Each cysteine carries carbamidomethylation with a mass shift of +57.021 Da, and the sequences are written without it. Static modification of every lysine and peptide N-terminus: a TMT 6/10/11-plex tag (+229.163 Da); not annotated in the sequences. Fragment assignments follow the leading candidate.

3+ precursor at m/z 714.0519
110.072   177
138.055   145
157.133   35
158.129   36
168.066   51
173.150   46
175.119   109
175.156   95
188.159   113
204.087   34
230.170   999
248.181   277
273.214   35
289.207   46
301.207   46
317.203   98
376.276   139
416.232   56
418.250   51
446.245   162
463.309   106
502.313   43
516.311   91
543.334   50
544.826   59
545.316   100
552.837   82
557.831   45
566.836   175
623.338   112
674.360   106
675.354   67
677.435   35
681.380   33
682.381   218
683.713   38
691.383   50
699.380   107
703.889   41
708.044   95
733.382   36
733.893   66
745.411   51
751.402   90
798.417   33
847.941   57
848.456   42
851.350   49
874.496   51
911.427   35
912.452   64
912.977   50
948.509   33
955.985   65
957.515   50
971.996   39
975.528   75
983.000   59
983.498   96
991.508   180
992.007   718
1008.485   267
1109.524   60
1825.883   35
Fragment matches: 376.28 = y1 | 463.31 = y2 | 623.34 = y3 | 751.40 = y4 | 911.43 = y5 | 1008.49 = y6 | 1109.52 = y7 | 733.89 = y8++ | 798.42 = y9++ | 847.94 = y10++ | 317.20 = b1 | 446.25 = b2 | 545.32 = b3 | 674.36 = b4 | 516.31 = b5++ | 566.84 = b6++ | 733.38 = y4-H2O | 557.83 = b6-H2O++ | 289.21 = a1 | 418.25 = a2 | 708.04 = parent-H2O+++ | 230.17 = whole tag
Possible sequences:
#1 SEVEKTPCQCSK - firm, 99%
Formula: C81[13C]12H157N20[15N]3O29S2; Monoisotopic mass: 2139.1273 Da; Precursor mass error: +3.1 ppm; Share of listed intensity explained: 44%; Cleavages seen: 11 of 11; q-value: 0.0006; Specificity: one end was not made by the enzyme; Residues whose order the peaks leave open: none

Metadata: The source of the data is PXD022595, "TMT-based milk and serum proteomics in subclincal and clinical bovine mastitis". Sample source (organism): Bos taurus. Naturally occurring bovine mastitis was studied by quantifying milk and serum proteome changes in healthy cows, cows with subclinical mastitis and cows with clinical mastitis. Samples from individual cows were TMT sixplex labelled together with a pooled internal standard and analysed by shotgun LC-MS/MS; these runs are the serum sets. Sample details: material: serum. Proteolysis was carried out with trypsin. MS used: Q Exactive.